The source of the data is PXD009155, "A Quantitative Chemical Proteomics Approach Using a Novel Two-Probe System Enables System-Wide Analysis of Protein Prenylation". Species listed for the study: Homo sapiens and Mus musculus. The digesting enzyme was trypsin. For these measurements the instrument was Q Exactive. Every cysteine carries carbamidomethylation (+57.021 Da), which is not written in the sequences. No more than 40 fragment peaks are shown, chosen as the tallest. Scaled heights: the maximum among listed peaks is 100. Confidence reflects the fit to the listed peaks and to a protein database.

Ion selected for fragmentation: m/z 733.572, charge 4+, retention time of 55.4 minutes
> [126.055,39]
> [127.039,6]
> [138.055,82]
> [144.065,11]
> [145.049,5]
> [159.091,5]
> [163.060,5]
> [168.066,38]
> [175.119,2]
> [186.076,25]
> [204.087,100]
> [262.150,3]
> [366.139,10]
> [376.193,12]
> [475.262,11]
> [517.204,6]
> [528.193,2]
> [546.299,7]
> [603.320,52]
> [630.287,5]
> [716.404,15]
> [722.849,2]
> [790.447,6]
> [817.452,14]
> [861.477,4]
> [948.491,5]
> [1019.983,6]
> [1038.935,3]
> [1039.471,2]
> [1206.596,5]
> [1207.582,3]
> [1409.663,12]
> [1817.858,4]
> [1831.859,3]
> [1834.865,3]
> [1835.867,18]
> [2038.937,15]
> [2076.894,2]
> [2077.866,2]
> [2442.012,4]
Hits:
1. WTNDLGSN[+1095.3966]MTIGAVNSR 90%
PTMs: an N-glycan of composition HexNAc3Hex3 on N8; Chemical formula: C118H191N27O57S; Calculated monoisotopic mass: 2930.2598 Da; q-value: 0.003; Source protein: Avidin (AVD, P02701); Location: 34-50; Protein's organism: Gallus gallus; Observed mass: 2930.259 Da
Annotation: 138.055 = ox HexNAc fragment; 144.065 = ox HexNAc fragment; 159.091 = imm W; 168.066 = ox HexNAc-2H2O; 175.119 = y1; 186.076 = ox HexNAc-H2O; 204.087 = ox HexNAc; 262.150 = y2; 366.139 = ox HexHexNAc; 376.193 = y3; 475.262 = y4; 517.204 = b4; 528.193 = ox Hex2HexNAc; 546.299 = y5; 603.320 = y6; 630.287 = b5; 716.404 = y7; 817.452 = y8; 948.491 = y9; 1019.983 = Y1(2+); 1206.596 = y12; 1835.867 = Y0; 2038.937 = Y1